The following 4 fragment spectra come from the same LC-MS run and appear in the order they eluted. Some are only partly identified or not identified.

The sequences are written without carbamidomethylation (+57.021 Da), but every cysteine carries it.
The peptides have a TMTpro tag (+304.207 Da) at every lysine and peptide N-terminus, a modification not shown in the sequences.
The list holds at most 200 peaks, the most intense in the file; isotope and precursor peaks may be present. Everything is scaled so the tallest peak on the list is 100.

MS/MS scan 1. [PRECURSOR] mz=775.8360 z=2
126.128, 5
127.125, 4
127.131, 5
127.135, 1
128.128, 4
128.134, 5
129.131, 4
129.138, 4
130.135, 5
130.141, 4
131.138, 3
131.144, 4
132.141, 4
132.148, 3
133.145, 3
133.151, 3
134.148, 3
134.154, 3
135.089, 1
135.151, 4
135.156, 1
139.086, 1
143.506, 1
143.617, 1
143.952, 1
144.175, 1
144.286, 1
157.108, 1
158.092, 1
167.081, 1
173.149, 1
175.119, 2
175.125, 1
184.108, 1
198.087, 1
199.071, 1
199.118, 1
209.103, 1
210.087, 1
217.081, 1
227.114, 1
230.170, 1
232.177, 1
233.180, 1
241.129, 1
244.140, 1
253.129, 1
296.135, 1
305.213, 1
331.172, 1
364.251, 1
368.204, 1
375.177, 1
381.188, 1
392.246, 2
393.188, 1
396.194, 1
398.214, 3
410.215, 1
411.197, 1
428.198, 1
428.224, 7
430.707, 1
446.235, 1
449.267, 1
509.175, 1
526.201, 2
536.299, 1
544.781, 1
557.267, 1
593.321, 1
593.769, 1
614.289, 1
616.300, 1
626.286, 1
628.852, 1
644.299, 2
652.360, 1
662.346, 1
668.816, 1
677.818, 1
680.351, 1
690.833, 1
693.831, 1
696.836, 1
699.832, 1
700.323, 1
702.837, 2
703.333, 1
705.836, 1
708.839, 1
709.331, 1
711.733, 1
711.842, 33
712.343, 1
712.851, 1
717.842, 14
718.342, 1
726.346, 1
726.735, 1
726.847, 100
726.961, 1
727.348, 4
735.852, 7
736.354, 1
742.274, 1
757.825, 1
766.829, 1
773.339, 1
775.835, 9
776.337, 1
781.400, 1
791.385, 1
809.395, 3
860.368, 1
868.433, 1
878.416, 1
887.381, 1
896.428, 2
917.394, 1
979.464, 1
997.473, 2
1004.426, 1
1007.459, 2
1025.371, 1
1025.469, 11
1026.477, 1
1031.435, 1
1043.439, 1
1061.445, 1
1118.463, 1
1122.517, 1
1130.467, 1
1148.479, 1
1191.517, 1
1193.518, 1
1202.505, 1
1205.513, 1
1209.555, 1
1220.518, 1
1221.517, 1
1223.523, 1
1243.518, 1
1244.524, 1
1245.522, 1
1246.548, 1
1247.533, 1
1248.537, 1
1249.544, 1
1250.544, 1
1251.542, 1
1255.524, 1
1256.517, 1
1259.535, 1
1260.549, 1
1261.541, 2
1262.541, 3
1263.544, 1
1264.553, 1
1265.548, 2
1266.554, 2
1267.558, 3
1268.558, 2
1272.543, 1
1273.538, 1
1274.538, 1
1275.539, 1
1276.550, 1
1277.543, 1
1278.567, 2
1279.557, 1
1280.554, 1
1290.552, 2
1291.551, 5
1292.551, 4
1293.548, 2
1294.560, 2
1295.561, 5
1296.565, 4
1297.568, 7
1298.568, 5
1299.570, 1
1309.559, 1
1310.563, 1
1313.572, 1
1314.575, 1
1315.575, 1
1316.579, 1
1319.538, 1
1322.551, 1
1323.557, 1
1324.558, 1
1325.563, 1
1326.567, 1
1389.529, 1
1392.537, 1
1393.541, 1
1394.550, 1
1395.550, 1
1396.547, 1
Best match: SGSGSESEPS[+79.9663]SR [0.50]; else SGSGSESEPSS[+79.9663]R [0.40]
Same sequence; the site is what is uncertain.
Interpreted peaks under the best match: reporter ion 126.128 | reporter ion 127.125 | reporter ion 127.131 | reporter ion 127.135 | reporter ion 128.128 | reporter ion 128.134 | reporter ion 129.131 | reporter ion 129.138 | reporter ion 130.135 | reporter ion 130.141 | reporter ion 131.138 | reporter ion 131.144 | reporter ion 132.141 | reporter ion 132.148 | reporter ion 133.145 | reporter ion 133.151 | reporter ion 134.148 | reporter ion 134.154 | reporter ion 135.151 | reporter ion 135.156 | y1-H2O 157.108 | y1-NH3 158.092 | y1 175.119 | internal SE-H2O 199.071 | internal SE 217.081 | y2-H2O 244.140 | whole tag 305.213 | y3-H3PO4 331.172 | a1 364.251 | b1 392.246 | y4-H3PO4 428.224 | b2 449.267 | y4-NH3 509.175 | y4 526.201 | b3 536.299 | y5-H3PO4 557.267 | b4 593.321 | y6-H3PO4 644.299 | a5 652.360 | b5-H2O 662.346 | b5 680.351 | prec-H3PO4^2+ 726.847 | prec-H3PO4^2+ isotope 727.348 | y6 742.274 | prec-H2O^2+ 766.829 | y7-H3PO4 773.339 | prec^2+ 775.835 | prec^2+ isotope 776.337 | a6 781.400 | b6-H2O 791.385 | b6 809.395 | y8-H3PO4 860.368 | a7 868.433 | b7-H2O 878.416 | b7 896.428 | y9-H3PO4 917.394 | a8 997.473 | y10-H3PO4 1004.426 | b8-H2O 1007.459 | b8 1025.469 | b8 isotope 1026.477 | y11-H3PO4 1061.445 | b9 1122.517 | b11-H3PO4 1278.567

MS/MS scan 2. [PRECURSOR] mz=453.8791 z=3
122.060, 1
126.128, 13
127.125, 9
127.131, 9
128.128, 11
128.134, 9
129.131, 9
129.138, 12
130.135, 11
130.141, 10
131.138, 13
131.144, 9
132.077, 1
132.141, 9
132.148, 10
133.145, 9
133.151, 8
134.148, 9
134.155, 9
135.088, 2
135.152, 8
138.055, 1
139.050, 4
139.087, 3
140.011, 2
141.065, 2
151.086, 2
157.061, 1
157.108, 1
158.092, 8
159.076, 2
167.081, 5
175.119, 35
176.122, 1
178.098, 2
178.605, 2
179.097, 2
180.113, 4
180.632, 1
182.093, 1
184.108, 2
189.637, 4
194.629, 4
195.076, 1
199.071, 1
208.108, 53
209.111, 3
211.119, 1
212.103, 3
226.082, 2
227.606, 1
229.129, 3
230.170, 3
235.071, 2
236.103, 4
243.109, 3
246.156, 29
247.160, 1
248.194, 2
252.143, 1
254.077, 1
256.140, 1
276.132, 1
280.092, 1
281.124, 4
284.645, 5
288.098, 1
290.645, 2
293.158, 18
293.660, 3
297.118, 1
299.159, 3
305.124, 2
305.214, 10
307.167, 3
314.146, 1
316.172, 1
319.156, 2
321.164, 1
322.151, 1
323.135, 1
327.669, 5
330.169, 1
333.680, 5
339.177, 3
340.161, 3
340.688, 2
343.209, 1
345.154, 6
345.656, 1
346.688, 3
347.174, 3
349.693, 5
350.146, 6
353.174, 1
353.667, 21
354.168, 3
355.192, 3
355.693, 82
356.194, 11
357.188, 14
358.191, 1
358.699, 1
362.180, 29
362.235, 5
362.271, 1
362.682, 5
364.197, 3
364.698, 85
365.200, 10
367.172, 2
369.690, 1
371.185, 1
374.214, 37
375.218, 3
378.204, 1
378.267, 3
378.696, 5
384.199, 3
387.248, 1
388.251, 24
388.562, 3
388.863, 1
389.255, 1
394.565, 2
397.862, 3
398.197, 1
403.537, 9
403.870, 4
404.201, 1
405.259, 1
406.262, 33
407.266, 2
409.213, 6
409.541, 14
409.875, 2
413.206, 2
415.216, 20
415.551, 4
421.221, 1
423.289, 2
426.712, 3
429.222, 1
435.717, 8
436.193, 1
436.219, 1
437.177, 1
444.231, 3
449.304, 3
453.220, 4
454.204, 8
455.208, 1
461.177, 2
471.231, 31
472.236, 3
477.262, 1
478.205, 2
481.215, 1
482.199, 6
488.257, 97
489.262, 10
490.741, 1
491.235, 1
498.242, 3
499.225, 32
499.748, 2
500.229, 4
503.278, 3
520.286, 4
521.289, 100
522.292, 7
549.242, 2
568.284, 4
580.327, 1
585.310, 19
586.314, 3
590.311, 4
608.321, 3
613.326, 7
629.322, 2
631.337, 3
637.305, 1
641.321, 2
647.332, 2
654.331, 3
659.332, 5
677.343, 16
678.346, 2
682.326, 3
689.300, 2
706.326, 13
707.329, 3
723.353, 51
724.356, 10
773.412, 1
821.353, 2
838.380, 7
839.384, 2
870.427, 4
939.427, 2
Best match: TDSS[+79.9663]PNQAR [0.98]
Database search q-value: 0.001; Residues the ladder does not order: none
Interpreted peaks: reporter ion 126.128 | reporter ion 127.125 | reporter ion 127.131 | reporter ion 128.128 | reporter ion 128.134 | reporter ion 129.131 | reporter ion 129.138 | reporter ion 130.135 | reporter ion 130.141 | reporter ion 131.138 | reporter ion 131.144 | reporter ion 132.141 | reporter ion 132.148 | reporter ion 133.145 | reporter ion 133.151 | reporter ion 134.148 | reporter ion 134.155 | reporter ion 135.152 | y1-H2O 157.108 | y1-NH3 158.092 | y1 175.119 | y1 isotope 176.122 | y3-NH3^2+ 179.097 | internal PN-CO 184.108 | internal PN 212.103 | y2-NH3 229.129 | internal NQ 243.109 | y2 246.156 | y2 isotope 247.160 | y5-NH3^2+ 284.645 | y5^2+ 293.158 | y5^2+ isotope 293.660 | whole tag 305.214 | internal NQA 314.146 | y6-H3PO4^2+ 327.669 | internal PNQ 340.161 | y3-NH3 357.188 | y3-NH3 isotope 358.191 | y7-H3PO4^2+ 371.185 | y3 374.214 | y3 isotope 375.218 | a1 378.267 | b1 406.262 | b1 isotope 407.266 | prec-H3PO4^3+ 421.221 | y4-NH3 471.231 | y4-NH3 isotope 472.236 | y4 488.257 | y4 isotope 489.262 | b2-H2O 503.278 | b2 521.289 | b2 isotope 522.292 | y5-NH3 568.284 | a3 580.327 | y5 585.310 | y5 isotope 586.314 | b3-H2O 590.311 | b3 608.321 | y6-H3PO4 654.331 | b4-H3PO4 677.343 | b4-H3PO4 isotope 678.346

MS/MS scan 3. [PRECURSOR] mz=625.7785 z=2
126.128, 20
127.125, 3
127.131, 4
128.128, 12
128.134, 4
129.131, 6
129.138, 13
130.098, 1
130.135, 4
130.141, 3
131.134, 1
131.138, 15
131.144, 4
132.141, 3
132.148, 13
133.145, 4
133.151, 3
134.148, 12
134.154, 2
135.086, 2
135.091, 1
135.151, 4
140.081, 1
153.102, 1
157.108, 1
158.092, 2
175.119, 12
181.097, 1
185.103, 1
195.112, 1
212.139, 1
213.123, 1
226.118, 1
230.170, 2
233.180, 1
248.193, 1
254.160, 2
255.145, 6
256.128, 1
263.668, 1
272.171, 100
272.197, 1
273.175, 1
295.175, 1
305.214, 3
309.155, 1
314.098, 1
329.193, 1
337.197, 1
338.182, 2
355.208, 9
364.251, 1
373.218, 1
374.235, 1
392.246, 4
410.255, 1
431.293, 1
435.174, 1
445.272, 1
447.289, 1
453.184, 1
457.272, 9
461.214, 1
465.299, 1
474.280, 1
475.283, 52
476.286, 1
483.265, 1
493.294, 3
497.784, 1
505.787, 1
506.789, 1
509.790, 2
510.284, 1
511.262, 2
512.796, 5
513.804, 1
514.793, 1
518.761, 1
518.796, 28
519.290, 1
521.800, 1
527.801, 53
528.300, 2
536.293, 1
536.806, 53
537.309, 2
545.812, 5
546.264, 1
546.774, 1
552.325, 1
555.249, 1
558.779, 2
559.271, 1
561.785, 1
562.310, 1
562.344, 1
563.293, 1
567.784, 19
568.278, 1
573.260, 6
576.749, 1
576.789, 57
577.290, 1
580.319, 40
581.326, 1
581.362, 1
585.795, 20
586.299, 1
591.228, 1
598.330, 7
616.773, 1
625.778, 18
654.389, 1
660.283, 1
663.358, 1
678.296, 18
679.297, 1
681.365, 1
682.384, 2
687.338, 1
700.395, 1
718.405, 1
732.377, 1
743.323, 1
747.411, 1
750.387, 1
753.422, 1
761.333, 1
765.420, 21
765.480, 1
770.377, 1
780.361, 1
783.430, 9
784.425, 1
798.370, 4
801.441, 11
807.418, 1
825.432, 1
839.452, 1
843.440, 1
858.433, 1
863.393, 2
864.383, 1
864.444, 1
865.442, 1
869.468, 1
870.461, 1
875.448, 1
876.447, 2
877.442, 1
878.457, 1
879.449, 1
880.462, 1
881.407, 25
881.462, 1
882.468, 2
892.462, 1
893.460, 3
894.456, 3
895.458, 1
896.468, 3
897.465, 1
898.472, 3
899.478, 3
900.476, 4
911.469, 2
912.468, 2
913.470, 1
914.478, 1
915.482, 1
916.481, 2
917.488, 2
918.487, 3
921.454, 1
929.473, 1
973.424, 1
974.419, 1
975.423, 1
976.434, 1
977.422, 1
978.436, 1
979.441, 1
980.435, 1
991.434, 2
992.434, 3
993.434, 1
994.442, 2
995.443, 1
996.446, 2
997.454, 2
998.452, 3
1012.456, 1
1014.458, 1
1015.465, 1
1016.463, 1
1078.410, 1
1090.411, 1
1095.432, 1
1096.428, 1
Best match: ST[+79.9663]PQT[+79.9663]PR [0.99]
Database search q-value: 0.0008; Residues the ladder does not order: P3-Q4
Interpreted peaks: reporter ion 126.128 | reporter ion 127.125 | reporter ion 127.131 | reporter ion 128.128 | reporter ion 128.134 | reporter ion 129.131 | reporter ion 129.138 | reporter ion 130.135 | reporter ion 130.141 | reporter ion 131.134 | reporter ion 131.138 | reporter ion 131.144 | reporter ion 132.141 | reporter ion 132.148 | reporter ion 133.145 | reporter ion 133.151 | reporter ion 134.148 | reporter ion 134.154 | reporter ion 135.151 | y1-H2O 157.108 | y1-NH3 158.092 | y1 175.119 | internal PQ 226.118 | y2-H2O 254.160 | y2-NH3 255.145 | y2 272.171 | y2 isotope 273.175 | whole tag 305.214 | y3-H3PO4 355.208 | a1 364.251 | b1 392.246 | y3-H2O 435.174 | y3 453.184 | b2-H3PO4 475.283 | b2-H3PO4 isotope 476.286 | y4-H3PO4 483.265 | b2-H2O 555.249 | b2 573.260 | prec-H3PO4^2+ 576.789 | prec-H3PO4^2+ isotope 577.290 | y5-H3PO4 580.319 | y5-H3PO4 isotope 581.326 | prec-H2O^2+ 616.773 | prec^2+ 625.778 | y5-H2O 660.283 | y5 678.296 | y5 isotope 679.297 | b4-H3PO4 700.395 | y6-H3PO4 761.333 | a4 770.377 | b4-H2O 780.361 | b4 798.370 | b5-H3PO4 881.407

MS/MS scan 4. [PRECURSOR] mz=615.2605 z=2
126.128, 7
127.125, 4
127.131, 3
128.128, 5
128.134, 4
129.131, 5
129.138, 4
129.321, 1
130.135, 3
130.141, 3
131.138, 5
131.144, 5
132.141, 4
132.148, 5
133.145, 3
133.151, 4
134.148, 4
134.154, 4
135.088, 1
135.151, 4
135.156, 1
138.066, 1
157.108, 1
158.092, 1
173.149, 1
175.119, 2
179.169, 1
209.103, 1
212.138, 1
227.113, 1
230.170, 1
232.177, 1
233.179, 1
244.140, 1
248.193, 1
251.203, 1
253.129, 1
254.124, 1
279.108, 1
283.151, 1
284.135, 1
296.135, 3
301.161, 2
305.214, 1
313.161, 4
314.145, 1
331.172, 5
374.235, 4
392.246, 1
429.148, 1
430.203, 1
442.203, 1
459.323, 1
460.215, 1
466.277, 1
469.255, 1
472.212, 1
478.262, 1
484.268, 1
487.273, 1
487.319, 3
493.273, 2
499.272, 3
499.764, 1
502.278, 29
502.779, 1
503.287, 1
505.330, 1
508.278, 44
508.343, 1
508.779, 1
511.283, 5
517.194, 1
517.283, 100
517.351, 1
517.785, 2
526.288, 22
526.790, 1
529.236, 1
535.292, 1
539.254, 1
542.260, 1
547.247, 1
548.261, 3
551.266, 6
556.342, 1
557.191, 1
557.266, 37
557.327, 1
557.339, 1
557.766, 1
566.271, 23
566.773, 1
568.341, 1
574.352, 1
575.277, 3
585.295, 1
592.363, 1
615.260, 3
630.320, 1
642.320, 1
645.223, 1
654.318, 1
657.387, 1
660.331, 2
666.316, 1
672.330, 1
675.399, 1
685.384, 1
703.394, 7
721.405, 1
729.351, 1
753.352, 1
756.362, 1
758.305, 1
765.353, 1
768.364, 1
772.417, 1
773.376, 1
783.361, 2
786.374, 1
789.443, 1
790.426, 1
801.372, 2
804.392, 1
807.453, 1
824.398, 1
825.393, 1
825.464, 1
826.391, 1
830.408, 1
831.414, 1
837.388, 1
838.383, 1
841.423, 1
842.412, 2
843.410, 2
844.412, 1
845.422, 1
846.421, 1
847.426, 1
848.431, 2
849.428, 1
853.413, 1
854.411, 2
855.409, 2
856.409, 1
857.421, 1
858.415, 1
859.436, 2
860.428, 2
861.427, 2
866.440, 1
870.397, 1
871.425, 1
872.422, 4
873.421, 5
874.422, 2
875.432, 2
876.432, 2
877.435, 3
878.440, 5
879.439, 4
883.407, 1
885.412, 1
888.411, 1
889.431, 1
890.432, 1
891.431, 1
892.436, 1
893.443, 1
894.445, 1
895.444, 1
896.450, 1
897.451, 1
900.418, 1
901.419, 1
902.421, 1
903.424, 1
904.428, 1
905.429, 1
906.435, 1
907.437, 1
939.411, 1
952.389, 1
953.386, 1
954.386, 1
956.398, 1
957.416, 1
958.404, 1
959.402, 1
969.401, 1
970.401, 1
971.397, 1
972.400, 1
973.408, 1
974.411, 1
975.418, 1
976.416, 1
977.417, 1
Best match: S[+79.9663]ISESS[+79.9663]R [0.50]; else S[+79.9663]ISES[+79.9663]SR [0.40]
Same sequence; the site is what is uncertain.
Interpreted peaks under the best match: reporter ion 126.128 | reporter ion 127.125 | reporter ion 127.131 | reporter ion 128.128 | reporter ion 128.134 | reporter ion 129.131 | reporter ion 129.138 | reporter ion 130.135 | reporter ion 130.141 | reporter ion 131.138 | reporter ion 131.144 | reporter ion 132.141 | reporter ion 132.148 | reporter ion 133.145 | reporter ion 133.151 | reporter ion 134.148 | reporter ion 134.154 | reporter ion 135.151 | reporter ion 135.156 | y1-H2O 157.108 | y1-NH3 158.092 | y1 175.119 | y2-H3PO4 244.140 | whole tag 305.214 | y3-H3PO4 331.172 | y3 429.148 | y4-H3PO4 460.215 | b1 472.212 | b2-H3PO4 487.319 | y5-H3PO4 547.247 | prec-H3PO4^2+ 566.271 | prec-H3PO4^2+ isotope 566.773 | b3-H3PO4 574.352 | b2 585.295 | prec^2+ 615.260 | y5 645.223 | b3-H2O 654.318 | y6-H3PO4 660.331 | b3 672.330 | b4-H3PO4 703.394 | y6 758.305 | a4 773.376 | b4-H2O 783.361 | b5-H3PO4 790.426 | b4 801.372 | b5-H2O 870.397 | b5 888.411 | b6-H3PO4 957.416

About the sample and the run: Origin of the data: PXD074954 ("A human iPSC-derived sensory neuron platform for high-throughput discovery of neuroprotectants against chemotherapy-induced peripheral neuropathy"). Species: Homo sapiens. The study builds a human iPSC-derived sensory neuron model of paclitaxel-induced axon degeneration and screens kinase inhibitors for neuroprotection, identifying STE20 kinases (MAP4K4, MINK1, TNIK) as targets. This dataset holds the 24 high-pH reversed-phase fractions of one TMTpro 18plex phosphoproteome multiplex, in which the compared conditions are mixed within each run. Conditions of this sample: run type: fraction series; extract: Fe-NTA phosphopeptide enrichment; fraction: 17. Peptides were produced with trypsin as the protease. The measurements used Orbitrap Ascend as the mass spectrometer and HCD for fragmentation.